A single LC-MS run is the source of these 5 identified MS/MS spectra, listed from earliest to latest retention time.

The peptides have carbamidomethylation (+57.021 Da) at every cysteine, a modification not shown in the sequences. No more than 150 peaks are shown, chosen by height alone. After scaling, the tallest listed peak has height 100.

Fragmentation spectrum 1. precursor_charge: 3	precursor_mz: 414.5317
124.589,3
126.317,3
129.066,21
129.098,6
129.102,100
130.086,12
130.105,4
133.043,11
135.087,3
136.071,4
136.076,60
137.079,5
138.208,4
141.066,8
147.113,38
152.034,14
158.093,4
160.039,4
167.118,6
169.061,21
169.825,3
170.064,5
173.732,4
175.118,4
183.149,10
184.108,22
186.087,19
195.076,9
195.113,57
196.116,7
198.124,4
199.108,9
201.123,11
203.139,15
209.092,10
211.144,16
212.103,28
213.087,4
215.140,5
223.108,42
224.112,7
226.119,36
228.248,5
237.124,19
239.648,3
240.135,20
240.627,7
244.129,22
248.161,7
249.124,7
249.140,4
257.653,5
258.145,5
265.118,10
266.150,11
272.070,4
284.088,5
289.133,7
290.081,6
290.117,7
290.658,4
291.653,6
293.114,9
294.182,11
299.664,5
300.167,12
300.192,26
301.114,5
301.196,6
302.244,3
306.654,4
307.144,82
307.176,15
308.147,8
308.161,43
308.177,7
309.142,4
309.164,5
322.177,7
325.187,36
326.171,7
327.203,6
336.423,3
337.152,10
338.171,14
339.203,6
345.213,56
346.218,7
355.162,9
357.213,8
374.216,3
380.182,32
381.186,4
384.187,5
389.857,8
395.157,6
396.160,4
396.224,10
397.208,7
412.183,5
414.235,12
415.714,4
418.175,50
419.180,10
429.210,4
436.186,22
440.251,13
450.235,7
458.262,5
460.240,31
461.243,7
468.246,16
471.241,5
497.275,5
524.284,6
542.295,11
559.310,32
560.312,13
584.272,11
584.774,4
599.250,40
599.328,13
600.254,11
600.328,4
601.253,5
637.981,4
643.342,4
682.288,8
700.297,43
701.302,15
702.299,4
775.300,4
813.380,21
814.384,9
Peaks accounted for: 147.113 y1+, 307.144 y2+, 436.186 y3+, 599.250 y4+, 700.297 y5+, 813.380 y6+, 471.241 y7++, 186.087 b2+, 301.114 b3+, 429.210 b4+, 542.295 b5+, 643.342 b6+, 322.177 b6++, 129.102 y1-H2O+, 130.086 y1-NH3+, 289.133 y2-H2O+, 290.117 y2-NH3+, 418.175 y3-H2O+, 682.288 y5-H2O+, 584.272 y9-NH3++, 169.061 b2-NH3+, 284.088 b3-NH3+, 412.183 b4-NH3+, 524.284 b5-H2O+, 158.093 a2+, 357.213 internal DKI, 458.262 internal DKIT, 133.043 imm C(cam), 136.076 imm Y, 130.105 y1-H2O+ iso1, 137.079 imm Y iso1, 170.064 b2-NH3+ iso1, 308.147 y2+ iso1, 419.180 y3-H2O+ iso1, 584.774 y9-NH3++ iso1, 600.254 y4+ iso1, 601.253 y4+ iso2, 701.302 y5+ iso1, 814.384 y6+ iso1
Top hit: GQDKITYECK
Confidence: very strong, 99%
Error: -2.0 ppm
Bonds covered: 8 of 9

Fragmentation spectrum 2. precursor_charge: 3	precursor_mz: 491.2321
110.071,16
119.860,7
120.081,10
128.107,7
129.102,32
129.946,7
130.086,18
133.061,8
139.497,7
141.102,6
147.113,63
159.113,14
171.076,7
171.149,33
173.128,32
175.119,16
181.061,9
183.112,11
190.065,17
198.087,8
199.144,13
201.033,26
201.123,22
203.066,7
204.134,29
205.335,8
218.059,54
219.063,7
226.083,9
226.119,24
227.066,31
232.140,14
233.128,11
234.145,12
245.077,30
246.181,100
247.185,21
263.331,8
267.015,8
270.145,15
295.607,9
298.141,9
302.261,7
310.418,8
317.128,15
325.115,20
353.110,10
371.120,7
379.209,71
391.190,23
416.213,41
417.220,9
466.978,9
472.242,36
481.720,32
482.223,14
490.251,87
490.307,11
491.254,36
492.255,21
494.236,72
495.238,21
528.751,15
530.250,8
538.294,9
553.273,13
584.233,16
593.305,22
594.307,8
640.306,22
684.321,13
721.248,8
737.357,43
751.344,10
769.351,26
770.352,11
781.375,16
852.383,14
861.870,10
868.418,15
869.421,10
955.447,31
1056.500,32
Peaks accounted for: 147.113 y1+, 204.134 y2+, 416.213 y4+, 553.273 y5+, 640.306 y6+, 769.351 y7+, 868.418 y8+, 955.447 y9+, 1056.500 y10+, 218.059 b2+, 317.128 b3+, 129.102 y1-H2O+, 130.086 y1-NH3+, 751.344 y7-H2O+, 190.065 a2+, 110.071 imm H, 219.063 b2+ iso1, 417.220 y4+ iso1, 770.352 y7+ iso1, 869.421 y8+ iso1
Top hit: GCVVTSVESHPDGK
Confidence: very strong, 99%
Error: -1.9 ppm
Bonds covered: 11 of 13
Another precursor seems to contribute: QDGSVDFGR, charge 2, m/z 490.72; its peaks: 175.119 y1+, 232.140 y2+, 379.209 y3+, 494.236 y4+, 593.305 y5+, 737.357 y7+, 852.383 y8+

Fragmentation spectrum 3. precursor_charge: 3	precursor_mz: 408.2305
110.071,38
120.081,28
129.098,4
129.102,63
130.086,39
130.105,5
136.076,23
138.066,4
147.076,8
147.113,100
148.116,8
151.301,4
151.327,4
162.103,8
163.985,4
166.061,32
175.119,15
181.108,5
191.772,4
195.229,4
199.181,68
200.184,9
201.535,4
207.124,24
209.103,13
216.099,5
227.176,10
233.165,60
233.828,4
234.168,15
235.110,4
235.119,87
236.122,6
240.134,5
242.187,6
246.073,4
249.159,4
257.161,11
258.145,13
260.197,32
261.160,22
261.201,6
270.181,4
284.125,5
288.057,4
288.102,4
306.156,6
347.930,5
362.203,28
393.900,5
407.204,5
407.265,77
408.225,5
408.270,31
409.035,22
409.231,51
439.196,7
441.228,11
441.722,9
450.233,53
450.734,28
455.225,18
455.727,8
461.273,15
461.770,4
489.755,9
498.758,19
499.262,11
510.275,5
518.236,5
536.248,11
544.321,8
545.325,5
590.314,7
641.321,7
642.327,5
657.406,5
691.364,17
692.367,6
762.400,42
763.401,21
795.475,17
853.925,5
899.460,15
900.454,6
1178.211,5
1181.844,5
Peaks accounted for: 147.113 y1+, 362.203 y3+, 461.273 y4+, 590.314 y5+, 691.364 y6+, 899.460 y8+, 450.233 y8++, 498.758 y9++, 227.176 b2+, 129.102 y1-H2O+, 130.086 y1-NH3+, 257.161 y2-H2O+, 258.145 y2-NH3+, 441.228 y8-H2O++, 441.722 y8-NH3++, 489.755 y9-H2O++, 199.181 a2+, 181.108 internal HA-CO, 207.124 internal PH-CO, 209.103 internal HA, 216.099 internal SQ, 235.119 internal PH, 306.156 internal PHA, 407.204 internal PHAT, 439.196 internal HATE, 536.248 internal PHATE, 110.071 imm H, 130.105 y1-H2O+ iso1, 148.116 y1+ iso1, 200.184 a2+ iso1, 236.122 internal PH iso1, 450.734 y8++ iso1, 499.262 y9++ iso1, 692.367 y6+ iso1
Top hit: LLPHATEVSQK
Confidence: very strong, 99%
Error: -1.7 ppm
Bonds covered: 7 of 10

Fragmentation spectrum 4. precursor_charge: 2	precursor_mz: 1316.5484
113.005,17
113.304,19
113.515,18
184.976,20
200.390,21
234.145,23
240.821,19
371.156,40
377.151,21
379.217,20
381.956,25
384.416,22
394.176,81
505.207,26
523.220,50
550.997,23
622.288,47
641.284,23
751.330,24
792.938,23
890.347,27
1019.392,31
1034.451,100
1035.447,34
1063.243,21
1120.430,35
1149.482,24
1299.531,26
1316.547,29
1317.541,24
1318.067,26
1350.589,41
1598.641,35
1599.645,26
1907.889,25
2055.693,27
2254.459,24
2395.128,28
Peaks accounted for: 234.145 y2+, 394.176 y3+, 523.220 y4+, 622.288 y5+, 751.330 y6+, 1034.451 y9+, 1149.482 y10+, 890.347 b8+, 1019.392 b9+, 1120.430 b10+, 1598.641 b14+, 377.151 y3-NH3+, 505.207 y4-H2O+, 371.156 b4-H2O+, 1316.547 parent++, 1035.447 y9+ iso1, 1599.645 b14+ iso1
Top hit: DTATFGCHETYSLDGPEEVECSK
Confidence: strong, 90%
Error: +3.1 ppm
Bonds covered: 10 of 22

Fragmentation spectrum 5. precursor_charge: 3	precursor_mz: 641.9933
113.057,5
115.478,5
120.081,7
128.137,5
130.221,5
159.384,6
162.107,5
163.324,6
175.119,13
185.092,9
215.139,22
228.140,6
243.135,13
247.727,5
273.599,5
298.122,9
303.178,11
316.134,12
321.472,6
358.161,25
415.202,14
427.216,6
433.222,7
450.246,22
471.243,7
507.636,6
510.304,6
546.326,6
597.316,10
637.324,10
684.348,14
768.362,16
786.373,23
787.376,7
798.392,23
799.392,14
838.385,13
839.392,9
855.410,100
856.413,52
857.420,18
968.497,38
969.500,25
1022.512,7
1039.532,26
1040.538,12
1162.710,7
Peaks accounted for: 175.119 y1+, 303.178 y2+, 450.246 y3+, 597.316 y4+, 684.348 y5+, 798.392 y6+, 855.410 y7+, 968.497 y8+, 1039.532 y9+, 243.135 b2+, 358.161 b3+, 471.243 b4+, 786.373 b7+, 433.222 y3-NH3+, 838.385 y7-NH3+, 1022.512 y9-NH3+, 637.324 b6-H2O+, 768.362 b7-H2O+, 215.139 a2+, 185.092 internal PS, 298.122 internal PSM-H2O, 316.134 internal PSM, 415.202 internal PSMV, 120.081 imm F, 787.376 b7+ iso1, 799.392 y6+ iso1, 839.392 y7-NH3+ iso1, 856.413 y7+ iso1, 857.420 y7+ iso2, 969.500 y8+ iso1, 1040.538 y9+ iso1
Top hit: IEDLPSMVALGNSFFQR
Confidence: very strong, 99%
Error: +1.1 ppm
Bonds covered: 13 of 16

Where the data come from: Digested with trypsin. Instrument = Q Exactive.